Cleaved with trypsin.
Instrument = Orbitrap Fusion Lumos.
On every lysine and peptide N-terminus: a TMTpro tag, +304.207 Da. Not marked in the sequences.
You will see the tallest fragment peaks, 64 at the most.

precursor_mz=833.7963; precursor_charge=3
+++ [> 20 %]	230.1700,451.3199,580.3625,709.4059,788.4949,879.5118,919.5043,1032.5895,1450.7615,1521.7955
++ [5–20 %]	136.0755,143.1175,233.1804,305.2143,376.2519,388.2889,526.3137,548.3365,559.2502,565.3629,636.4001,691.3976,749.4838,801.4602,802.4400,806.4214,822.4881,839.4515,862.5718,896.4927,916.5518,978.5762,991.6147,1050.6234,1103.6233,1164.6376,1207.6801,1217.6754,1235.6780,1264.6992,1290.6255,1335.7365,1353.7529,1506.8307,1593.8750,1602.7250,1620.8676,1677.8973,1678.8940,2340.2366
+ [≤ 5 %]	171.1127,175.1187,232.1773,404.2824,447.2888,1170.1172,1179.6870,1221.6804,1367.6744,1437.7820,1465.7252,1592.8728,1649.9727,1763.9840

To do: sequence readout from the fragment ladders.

Precursor (3+) at m/z 833.7963: neutral mass 2498.367 Da.

The y ions, taken from the C-terminus, build up from water plus a proton (19.018):
y1 451.3199: +432.3021 = K(+304.21)
y2 580.3625: +129.0426 = E
y3 709.4059: +129.0434 = E
y4 822.4881: +113.0822 = L/I
y5 879.5118: +57.0237 = G
y6 978.5762: +99.0644 = V
y? 1164.6376: +186.0614 = a gap (could be W, or A + D, or E + G, in either order)
y? 1235.6780: +71.0404 = A
The whole peptide (MH+) lies 1263.70 above the last y ion, matching a gap (residues unknown)

For the b series, read from the N-terminus and start from a proton (1.007):
b1 404.2824: +403.2751 = V with the terminal +304.21
b? 788.4949: +384.2125 = a gap (residues unknown)
b? 916.5518: +128.0569 = Q
b? 1207.6801: +291.1283 = a gap (could be Q + Y, in either order)
b? 1264.6992: +57.0191 = G
b? 1335.7365: +71.0373 = A
b? 1450.7615: +115.0250 = D
b? 1521.7955: +71.0340 = A
b? 1620.8676: +99.0721 = V
b? 1677.8973: +57.0297 = G

Result: V[384.2125 Da]Q[291.1283 Da]GADAVGLEEK, incomplete where a mass is shown. L = Leu or Ile.

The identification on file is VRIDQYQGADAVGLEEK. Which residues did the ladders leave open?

The gap of 384.2125 is RID, calculated 384.212.
The gap of 291.1283 is YQ, calculated 291.122.
Total: 2498.363 Da calculated, 2498.367 Da from the precursor.

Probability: 99%
Fragment assignments: imm Y = 136.0755 | AV-CO internal = 143.1175 | AV internal = 171.1127 | cleaved tag = 305.2143 | b1 = 404.2824 | y1 = 451.3199 | y2 = 580.3625 | y3-H2O = 691.3976 | y3 = 709.4059 | b4 = 788.4949 | y4 = 822.4881 | b13^2 = 839.4515 | y5 = 879.5118 | b5 = 916.5518 | y6 = 978.5762 | y7-NH3 = 1032.5895 | y8 = 1164.6376 | a7 = 1179.6870 | b7 = 1207.6801 | y9-H2O = 1217.6754 | y9 = 1235.6780 | b8 = 1264.6992 | b9 = 1335.7365 | b10 = 1450.7615 | b11 = 1521.7955 | a12 = 1592.8728 | b12 = 1620.8676 | b13 = 1677.8973